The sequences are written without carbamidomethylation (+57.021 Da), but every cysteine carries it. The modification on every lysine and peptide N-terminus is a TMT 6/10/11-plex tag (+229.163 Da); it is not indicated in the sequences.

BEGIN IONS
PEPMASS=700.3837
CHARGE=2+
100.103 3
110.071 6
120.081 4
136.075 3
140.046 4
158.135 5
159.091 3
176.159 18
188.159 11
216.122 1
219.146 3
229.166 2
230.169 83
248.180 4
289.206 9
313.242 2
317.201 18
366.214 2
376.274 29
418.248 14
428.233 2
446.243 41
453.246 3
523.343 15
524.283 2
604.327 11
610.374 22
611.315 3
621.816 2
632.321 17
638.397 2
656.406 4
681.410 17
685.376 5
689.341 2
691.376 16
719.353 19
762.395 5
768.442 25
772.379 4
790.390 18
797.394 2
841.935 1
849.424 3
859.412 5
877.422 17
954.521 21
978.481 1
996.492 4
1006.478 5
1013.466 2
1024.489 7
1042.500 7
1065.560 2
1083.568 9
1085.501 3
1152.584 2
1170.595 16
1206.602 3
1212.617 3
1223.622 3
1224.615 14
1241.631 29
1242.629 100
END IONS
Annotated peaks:
tag ion: 230.169
b2: 446.243
y1: 376.274
y5: 768.442
y3: 610.374
y6: 954.521
b4: 719.353
b1: 317.201
b5: 790.390
b6: 877.422
y4: 681.410
b3: 632.321
prec-H2O^2: 691.376
y2: 523.343
a2: 418.248
a3: 604.327
y7: 1083.568
a1: 289.206
b7: 1024.489
b6-H2O: 859.412
a5: 762.395
b7-H2O: 1006.478
b5-H2O: 772.379
immonium F: 120.081
a7: 996.492
a6: 849.424
immonium W: 159.091
b2-H2O: 428.233
y7-H2O: 1065.560
Peptide call: SEWSASFK
Match confidence: high, 99%
PTMs: only the fixed ones
Calculated mass: 1398.7549 Da
Matched intensity: 62%
Backbone bonds with an ion: 7 of 7

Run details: The sample under study is from Nematostella vectensis. The sample: material: decellularized mesoglea (extracellular matrix). Digestion: trypsin. Instrument of acquisition: Q Exactive.